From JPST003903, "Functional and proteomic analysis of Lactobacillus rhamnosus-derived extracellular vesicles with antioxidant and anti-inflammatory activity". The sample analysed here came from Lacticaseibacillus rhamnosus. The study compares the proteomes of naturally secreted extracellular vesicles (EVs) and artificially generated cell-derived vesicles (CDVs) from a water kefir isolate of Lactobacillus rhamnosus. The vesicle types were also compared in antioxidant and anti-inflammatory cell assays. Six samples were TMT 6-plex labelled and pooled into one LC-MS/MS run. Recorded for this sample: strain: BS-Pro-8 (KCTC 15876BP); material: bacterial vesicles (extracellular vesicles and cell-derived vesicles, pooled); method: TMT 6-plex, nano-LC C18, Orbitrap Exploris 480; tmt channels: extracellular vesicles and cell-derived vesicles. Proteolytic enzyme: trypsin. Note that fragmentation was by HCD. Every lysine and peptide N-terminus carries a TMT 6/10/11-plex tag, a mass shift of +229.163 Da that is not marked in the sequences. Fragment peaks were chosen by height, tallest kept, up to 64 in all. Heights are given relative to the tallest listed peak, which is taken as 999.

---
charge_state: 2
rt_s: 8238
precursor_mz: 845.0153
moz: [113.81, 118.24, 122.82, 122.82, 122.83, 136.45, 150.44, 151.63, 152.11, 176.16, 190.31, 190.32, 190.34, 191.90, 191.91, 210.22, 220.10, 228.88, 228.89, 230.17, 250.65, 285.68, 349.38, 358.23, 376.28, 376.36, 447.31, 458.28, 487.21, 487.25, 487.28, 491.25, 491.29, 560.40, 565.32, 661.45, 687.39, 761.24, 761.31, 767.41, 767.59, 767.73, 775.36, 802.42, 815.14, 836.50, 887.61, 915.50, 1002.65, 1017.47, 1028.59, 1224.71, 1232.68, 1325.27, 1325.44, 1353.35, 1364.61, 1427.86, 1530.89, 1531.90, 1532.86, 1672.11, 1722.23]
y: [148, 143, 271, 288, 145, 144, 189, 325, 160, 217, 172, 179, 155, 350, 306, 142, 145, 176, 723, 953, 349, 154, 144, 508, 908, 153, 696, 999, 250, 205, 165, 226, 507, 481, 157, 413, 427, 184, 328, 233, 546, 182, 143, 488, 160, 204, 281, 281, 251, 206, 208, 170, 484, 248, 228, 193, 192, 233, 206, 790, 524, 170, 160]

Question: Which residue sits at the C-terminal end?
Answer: Lysine, symbol K.

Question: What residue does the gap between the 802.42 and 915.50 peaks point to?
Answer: Observed difference: 113.08. Matching residue: leucine or isoleucine (L/I). Residue mass: 113.08.

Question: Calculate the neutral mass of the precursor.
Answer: Taking the proton mass 1.00728 off the m/z and then multiplying by 2 gives 1688.016 Da.

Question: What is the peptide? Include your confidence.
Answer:
1. QLTDDLLTIAK (0.99)

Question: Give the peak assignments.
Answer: cleaved tag (230.17), b1 (358.23), y1 (376.28), y2 (447.31), y3 (560.40), y4 (661.45), b4 (687.39), b5 (802.42), p-NH3^2 (836.50), y6 (887.61), b6 (915.50), y7 (1002.65), b7 (1028.59), b9-H2O (1224.71)